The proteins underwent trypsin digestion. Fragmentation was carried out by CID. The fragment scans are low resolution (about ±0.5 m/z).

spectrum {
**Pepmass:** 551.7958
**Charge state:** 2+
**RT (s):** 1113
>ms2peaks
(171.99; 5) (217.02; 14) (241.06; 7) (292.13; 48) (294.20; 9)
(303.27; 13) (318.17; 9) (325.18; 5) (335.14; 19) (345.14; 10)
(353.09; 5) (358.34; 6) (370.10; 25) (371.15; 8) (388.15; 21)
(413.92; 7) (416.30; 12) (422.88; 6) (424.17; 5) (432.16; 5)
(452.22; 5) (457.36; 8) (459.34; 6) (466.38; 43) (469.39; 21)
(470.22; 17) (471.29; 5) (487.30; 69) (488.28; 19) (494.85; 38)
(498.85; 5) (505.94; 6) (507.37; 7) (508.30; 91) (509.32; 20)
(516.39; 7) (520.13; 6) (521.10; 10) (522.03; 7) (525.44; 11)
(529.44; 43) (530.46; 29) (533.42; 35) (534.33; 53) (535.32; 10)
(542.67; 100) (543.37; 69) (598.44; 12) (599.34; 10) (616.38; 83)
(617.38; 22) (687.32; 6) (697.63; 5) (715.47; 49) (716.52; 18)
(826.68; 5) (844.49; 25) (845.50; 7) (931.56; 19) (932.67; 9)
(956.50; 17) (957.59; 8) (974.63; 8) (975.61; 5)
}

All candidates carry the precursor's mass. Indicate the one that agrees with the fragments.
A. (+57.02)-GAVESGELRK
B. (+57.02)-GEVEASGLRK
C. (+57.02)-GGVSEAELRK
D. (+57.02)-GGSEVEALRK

Best fit: D
For the b and y ions, the match counts are 8 for A, 6 for B, 11 for C and 15 for D.

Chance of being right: 90%
Ion assignments: 303.27 = y2 +RK; 416.30 = y3 +L; 487.30 = y4 +A; 616.38 = y5 +E; 715.47 = y6 +V; 358.34 = y6++; 844.49 = y7 +E; 422.88 = y7++; 931.56 = y8 +S; 466.38 = y8++; 494.85 = y9++ +G; 171.99 = b2 +(+57.02)-GG; 388.15 = b4 +SE; 687.32 = b7 +VEA; 956.50 = b9 +LR; 469.39 = y4-H2O; 241.06 = b3-H2O; 370.10 = b4-H2O; 542.67 = precursor-H2O++; 488.28 = y4 iso1; 617.38 = y5 iso1; 716.52 = y6 iso1; 845.50 = y7 iso1; 932.67 = y8 iso1; 957.59 = b9 iso1